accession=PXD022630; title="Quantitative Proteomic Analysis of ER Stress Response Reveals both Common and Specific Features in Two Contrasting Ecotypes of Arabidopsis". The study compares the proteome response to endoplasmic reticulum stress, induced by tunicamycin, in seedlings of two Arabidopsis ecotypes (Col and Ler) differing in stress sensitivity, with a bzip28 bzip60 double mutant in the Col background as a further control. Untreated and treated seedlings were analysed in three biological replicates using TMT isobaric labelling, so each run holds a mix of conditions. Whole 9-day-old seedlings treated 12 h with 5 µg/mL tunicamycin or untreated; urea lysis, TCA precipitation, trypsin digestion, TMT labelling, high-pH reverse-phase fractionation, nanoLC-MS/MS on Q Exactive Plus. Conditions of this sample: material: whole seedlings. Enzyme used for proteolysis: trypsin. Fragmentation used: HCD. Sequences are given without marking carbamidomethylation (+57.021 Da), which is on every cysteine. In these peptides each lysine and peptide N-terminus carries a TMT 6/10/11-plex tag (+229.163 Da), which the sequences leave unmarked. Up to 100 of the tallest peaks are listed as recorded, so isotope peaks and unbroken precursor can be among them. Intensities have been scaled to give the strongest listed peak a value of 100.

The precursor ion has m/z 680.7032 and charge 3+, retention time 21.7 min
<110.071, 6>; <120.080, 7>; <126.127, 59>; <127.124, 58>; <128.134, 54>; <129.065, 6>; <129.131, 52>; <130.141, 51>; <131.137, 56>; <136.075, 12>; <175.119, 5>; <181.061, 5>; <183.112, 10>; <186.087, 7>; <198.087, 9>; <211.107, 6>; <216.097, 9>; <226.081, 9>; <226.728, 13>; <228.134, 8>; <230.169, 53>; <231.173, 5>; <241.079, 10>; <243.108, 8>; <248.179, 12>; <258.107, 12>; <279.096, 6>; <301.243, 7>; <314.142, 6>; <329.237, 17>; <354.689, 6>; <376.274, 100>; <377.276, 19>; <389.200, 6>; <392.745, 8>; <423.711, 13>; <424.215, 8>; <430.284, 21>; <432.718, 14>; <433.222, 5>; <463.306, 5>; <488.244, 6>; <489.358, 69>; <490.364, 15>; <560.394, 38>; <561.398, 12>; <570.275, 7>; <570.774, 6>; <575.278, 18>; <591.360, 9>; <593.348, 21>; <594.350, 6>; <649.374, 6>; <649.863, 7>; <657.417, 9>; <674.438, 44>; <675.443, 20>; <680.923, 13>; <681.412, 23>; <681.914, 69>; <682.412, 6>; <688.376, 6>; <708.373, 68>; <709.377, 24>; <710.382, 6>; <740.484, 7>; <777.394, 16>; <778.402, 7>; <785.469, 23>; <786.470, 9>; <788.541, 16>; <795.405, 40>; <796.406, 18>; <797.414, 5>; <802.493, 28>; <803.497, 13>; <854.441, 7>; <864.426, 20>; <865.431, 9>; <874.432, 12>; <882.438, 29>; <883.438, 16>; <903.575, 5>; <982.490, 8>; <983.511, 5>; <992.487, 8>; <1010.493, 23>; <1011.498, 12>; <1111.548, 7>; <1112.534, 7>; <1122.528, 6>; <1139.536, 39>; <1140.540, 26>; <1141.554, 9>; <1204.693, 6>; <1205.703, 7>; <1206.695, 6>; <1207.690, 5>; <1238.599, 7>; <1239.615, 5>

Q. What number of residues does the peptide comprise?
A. Residues: 14.

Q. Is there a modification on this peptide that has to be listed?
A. The answer is no.

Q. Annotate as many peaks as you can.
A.
376.27,y_1
489.36,y_2
708.37,b_4
126.13,reporter
127.12,reporter
131.14,reporter
128.13,reporter
230.17,cleaved tag
129.13,reporter
130.14,reporter
674.44,y_4
795.41,b_5
1139.54,b_8
560.39,y_3
882.44,b_6
802.49,y_5
1140.54,b_8 isotope
709.38,b_4 isotope
785.47,y_5-NH3
1010.49,b_7
430.28,b_2
593.35,b_3
675.44,y_4 isotope
864.43,b_6-H2O
377.28,y_1 isotope
796.41,b_5 isotope
329.24,b_1
777.39,b_5-H2O
883.44,b_6 isotope
490.36,y_2 isotope
803.50,y_5 isotope
1011.50,b_7 isotope
136.08,immonium Y
258.11,QE internal
561.40,y_3 isotope
786.47,y_5-NH3 isotope
1141.55,b_8 2nd isotope
865.43,b_6-H2O isotope
198.09,SQ-H2O internal
216.10,SQ internal
228.13,VQ internal
982.49,a_7
243.11,QN internal
992.49,b_7-H2O
1111.55,a_8
854.44,a_6
1238.60,b_9
1112.53,a_8 isotope
301.24,a_1
778.40,b_5-H2O isotope
186.09,NA internal
314.14,QNA internal
594.35,b_3 isotope
710.38,b_4 2nd isotope
279.10,YD internal
797.41,b_5 2nd isotope
1239.62,b_9 isotope
231.17,cleaved tag isotope

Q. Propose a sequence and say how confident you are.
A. VTYDSSQEVQNAIK [firm, 99%]

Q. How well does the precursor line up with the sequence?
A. By calculation the m/z is 680.7053, which means an error of -3.1 ppm.

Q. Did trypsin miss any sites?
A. Zero missed sites.